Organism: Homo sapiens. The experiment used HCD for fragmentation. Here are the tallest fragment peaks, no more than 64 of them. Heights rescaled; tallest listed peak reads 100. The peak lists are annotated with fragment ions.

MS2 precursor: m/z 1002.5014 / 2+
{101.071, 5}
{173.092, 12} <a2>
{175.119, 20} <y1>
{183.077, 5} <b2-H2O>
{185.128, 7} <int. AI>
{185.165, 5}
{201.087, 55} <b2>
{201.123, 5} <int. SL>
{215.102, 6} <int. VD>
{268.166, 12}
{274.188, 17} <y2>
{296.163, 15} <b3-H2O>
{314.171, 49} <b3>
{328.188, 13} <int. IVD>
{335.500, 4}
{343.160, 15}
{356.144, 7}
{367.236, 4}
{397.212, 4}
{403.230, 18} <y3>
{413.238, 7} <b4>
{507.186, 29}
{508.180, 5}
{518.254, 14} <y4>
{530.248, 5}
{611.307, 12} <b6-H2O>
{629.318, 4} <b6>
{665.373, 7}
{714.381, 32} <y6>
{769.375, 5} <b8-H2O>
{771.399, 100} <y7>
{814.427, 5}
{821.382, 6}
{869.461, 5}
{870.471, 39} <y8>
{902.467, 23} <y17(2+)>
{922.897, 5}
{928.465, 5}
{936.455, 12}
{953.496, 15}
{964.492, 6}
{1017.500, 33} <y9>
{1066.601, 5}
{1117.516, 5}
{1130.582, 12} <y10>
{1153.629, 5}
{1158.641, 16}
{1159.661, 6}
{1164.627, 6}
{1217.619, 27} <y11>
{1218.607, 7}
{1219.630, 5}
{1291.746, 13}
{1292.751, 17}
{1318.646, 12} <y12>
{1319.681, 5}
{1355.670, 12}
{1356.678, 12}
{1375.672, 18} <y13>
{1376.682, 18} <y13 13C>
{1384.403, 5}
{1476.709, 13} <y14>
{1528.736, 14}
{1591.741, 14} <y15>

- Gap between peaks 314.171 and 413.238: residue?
  Taking the difference yields 99.067, in agreement with valine (V), residue mass 99.068.

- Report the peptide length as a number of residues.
  Number of residues: 19.

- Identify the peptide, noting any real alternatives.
  EAIVDTGTSLM[Oxidation]VGPVDEVR, probability 0.99

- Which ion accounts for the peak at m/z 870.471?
  The ion y8 accounts for m/z 870.471: the last 8 residues (VGPVDEVR), charge 1+.

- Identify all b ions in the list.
  b2, b3, b4 and b6.

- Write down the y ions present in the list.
  y1, y2, y3, y4, y6, y7, y8, y9, y10, y11, y12, y13, y14, y15 and y17.